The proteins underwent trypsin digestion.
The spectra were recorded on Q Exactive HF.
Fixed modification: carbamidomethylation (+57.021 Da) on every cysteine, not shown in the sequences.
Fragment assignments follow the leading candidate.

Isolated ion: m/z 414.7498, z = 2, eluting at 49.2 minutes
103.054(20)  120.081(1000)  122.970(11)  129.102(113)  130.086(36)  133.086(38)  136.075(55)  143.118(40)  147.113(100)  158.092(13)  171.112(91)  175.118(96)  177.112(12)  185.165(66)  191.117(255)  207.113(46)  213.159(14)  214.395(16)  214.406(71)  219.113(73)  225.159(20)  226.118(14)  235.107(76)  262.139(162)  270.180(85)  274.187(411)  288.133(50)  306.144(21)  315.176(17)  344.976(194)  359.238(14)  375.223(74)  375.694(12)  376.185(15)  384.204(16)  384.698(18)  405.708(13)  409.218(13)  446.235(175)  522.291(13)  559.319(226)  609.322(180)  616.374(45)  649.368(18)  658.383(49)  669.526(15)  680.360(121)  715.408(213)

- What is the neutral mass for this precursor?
  827.485 Da, calculated as (m/z − 1.00728) × 2.

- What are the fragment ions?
  175.12 y1, 274.19 y2, 446.24 y4, 559.32 y5, 658.38 y6, 715.41 y7, 171.11 b2, 270.18 b3, 158.09 y1-NH3, 143.12 a2

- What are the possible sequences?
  {"LGVLGDVR": "99%"}

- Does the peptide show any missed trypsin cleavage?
  None.

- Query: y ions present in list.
  y1, y2, y4, y5, y6 and y7.

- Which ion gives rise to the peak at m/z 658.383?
  At m/z 658.383 the ion is y6, which denotes the last 6 residues (VLGDVR), charge 1+.